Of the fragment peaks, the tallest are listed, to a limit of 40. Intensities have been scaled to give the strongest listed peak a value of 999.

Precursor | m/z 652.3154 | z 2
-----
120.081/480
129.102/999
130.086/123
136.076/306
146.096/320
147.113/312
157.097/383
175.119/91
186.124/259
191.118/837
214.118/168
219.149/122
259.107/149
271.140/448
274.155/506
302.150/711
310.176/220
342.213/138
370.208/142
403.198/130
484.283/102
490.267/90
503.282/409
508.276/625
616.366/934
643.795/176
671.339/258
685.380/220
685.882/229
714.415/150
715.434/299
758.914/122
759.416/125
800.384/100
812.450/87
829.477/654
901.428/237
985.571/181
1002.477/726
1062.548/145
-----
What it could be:
1. (+26.02)-FQTTEYPTYK (very likely)
Modifications: an acetaldehyde adduct on the N-terminus | Theoretical neutral mass: 1302.6132 Da | Observed mass: 1302.616 Da | Order taken from the database: F1-Q2, P7-T8
Marked peaks: {"y(1)": 147.113, "y(2)": 310.176, "y(4)": 508.276, "y(5)": 671.339, "y(6)": 800.384, "y(7)": 901.428, "y(8)": 1002.477, "b(2)": 302.150, "b(3)": 403.198, "y(1)-H2O": 129.102, "y(1)-NH3": 130.086, "y(4)-H2O": 490.267, "a(1)": 146.096, "a(2)": 274.155, "parent-NH3(2+)": 643.795, "immonium F": 120.081, "immonium Y": 136.076}

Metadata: Digested with trypsin. The instrument in this experiment was Orbitrap Exploris 480; ions were fragmented by HCD.